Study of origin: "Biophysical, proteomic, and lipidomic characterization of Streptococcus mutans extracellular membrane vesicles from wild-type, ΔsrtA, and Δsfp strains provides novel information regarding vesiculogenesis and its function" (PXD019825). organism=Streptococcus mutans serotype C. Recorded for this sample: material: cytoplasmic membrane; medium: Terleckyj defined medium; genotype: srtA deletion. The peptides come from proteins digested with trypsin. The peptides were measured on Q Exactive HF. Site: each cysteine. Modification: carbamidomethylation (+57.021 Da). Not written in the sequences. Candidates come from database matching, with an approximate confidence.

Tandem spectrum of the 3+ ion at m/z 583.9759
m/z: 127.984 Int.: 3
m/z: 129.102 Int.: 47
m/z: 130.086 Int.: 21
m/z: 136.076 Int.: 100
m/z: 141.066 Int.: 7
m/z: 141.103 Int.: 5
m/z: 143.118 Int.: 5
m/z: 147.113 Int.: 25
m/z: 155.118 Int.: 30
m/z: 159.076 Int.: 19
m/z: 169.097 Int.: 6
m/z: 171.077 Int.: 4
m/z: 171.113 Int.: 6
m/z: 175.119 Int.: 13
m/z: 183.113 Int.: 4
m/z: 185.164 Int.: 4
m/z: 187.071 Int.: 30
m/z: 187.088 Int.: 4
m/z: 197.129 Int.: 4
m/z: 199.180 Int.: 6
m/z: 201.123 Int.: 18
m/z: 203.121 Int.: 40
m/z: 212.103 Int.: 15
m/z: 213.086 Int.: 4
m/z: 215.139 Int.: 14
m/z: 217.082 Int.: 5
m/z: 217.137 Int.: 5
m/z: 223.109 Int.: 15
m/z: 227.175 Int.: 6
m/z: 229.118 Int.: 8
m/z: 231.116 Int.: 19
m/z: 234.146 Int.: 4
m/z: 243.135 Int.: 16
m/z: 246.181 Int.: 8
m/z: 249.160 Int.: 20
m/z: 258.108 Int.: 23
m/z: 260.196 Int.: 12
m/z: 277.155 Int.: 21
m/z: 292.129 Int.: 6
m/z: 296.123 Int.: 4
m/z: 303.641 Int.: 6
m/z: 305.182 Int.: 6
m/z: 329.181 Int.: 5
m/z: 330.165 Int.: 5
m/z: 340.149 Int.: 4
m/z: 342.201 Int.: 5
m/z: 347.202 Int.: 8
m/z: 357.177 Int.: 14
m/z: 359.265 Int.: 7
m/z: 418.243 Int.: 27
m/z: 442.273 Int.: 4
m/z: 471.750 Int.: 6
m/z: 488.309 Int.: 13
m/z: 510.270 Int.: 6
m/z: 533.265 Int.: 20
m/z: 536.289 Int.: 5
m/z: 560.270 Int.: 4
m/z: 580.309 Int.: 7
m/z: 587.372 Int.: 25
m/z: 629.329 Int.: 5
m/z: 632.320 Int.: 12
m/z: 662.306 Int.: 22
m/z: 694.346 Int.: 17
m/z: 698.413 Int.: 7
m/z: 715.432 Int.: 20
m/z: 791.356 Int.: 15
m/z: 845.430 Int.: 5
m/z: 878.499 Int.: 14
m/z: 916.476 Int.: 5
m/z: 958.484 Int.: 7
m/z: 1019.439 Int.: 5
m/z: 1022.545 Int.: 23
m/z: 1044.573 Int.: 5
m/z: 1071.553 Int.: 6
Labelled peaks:
y1	147.113
y2	246.181
y3	359.265
y4	488.309
y5	587.372
y6	715.432
y7	878.499
y9	1022.545
b2	231.116
b5	560.270
y1-H2O	129.102
y1-NH3	130.086
y6-NH3	698.413
a2	203.121
IES internal	330.165
VEI internal	342.201
Y immonium	136.076
Peptide call: VMIESPAGSYQVEIVK
Probability correct: 0.99
Modifications: none | Elemental formula: C78H128N18O25S | Explained intensity: 40% | Cleavages seen: 10 of 15 | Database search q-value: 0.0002 | Protein: Transcription elongation factor GreA (greA, Q8DSP7) | Location: 140-155 | Taxon: Streptococcus mutans | Order not fixed by the main ion series: V1-M2, I3-S5, P6-A7, G8-S9
Another precursor seems to contribute: GEAVITEVKGQVTDIEEDAATR (4+, m/z 583.55): y1 175.119, b2 187.071, b3 258.108, y3 347.202, b4 357.177, y4 418.243, y5 533.265, y6 662.306, y7 791.356